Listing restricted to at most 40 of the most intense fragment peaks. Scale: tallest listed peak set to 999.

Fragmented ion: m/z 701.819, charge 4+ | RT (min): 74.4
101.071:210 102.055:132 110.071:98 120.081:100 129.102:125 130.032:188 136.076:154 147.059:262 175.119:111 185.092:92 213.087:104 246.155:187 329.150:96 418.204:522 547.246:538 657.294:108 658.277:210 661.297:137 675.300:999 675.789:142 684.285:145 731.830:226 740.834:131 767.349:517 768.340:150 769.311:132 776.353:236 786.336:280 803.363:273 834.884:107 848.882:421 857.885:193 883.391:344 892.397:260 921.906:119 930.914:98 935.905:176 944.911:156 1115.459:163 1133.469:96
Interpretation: ETETQDRGSEPHLAYC(+71.04)LQQEGDRA [fairly confident]
Mods: propionamide on C16
Theoretical neutral mass: 2803.2467 Da
Share of listed intensity explained: 71%
Bonds covered: 10 of 23
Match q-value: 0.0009
Precursor neutral mass: 2803.247 Da
Identified fragments:
101.07 → imm. Q
102.06 → a1
110.07 → imm. H
136.08 → imm. Y
213.09 → b2-H2O
246.16 → y2
329.15 → y6-H2O^2
418.20 → y4
547.25 → y5
657.29 → y6-H2O
658.28 → y6-NH3
675.30 → y6
731.83 → b13-H2O^2
740.83 → b13^2
767.35 → b14-H2O^2
776.35 → b14^2
786.34 → y7-NH3
803.36 → y7
848.88 → b15-H2O^2
857.89 → b15^2
935.91 → b16-H2O^2
944.91 → b16^2
1115.46 → b10-H2O
1133.47 → b10

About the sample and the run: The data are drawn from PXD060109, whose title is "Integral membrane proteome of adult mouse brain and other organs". Organism of origin: Mus musculus. Recorded for this sample: genotype: wild type; material: intestine; extract: integral membrane fraction (carbonate-extracted); time: adult. Proteins were proteolysed with trypsin.